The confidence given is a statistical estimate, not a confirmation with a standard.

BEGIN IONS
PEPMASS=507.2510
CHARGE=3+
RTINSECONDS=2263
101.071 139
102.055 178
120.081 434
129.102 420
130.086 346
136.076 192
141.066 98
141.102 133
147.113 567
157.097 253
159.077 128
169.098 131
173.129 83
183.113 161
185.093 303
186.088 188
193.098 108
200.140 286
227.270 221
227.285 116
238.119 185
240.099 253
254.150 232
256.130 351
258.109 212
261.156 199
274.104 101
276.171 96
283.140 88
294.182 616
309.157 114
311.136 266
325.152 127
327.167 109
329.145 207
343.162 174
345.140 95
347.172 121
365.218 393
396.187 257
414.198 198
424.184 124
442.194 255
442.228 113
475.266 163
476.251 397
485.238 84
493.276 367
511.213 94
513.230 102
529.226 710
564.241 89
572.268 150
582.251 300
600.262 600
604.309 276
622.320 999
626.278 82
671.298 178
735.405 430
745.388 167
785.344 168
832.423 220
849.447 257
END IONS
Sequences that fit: {"SPASADAANIEQAFK": "90%", "PSASADAANIEQAFK": "5%"}
Modified residues: none
Mass error: -0.2 ppm
Explained intensity: 86%
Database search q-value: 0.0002
Measured neutral mass: 1518.731 Da
Specificity: one end was not made by the enzyme
Order taken from the database: S1-P2
Annotation for the leading candidate:
101.071,imm Q
102.055,imm E
120.081,imm F
129.102,y1-H2O
130.086,y1-NH3
141.066,internal AS-H2O
141.102,internal PA-CO
147.113,y1
157.097,a2
159.077,internal AS
169.098,internal PA
183.113,y3++
185.093,b2
186.088,internal AN
238.119,b3-H2O
240.099,internal EQ-H2O
256.130,b3
258.109,internal EQ
274.104,internal SAD
276.171,y2-H2O
294.182,y2
311.136,internal EQA-H2O
325.152,b4-H2O
327.167,internal PASA
329.145,internal EQA
343.162,b4
345.140,internal ASAD
347.172,internal QAF
365.218,y3
396.187,b5-H2O
414.198,b5
442.194,internal PASAD
442.228,internal IEQA
475.266,y4-H2O
476.251,y4-NH3
485.238,internal NIEQ
493.276,y4
511.213,b6-H2O
513.230,internal PASADA
529.226,b6
572.268,a7
582.251,b7-H2O
600.262,b7
604.309,y5-H2O
622.320,y5
671.298,b8
735.405,y6
785.344,b9
832.423,y7-NH3
849.447,y7

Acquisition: Cleavage enzyme: trypsin. The technique used to fragment the peptides was HCD.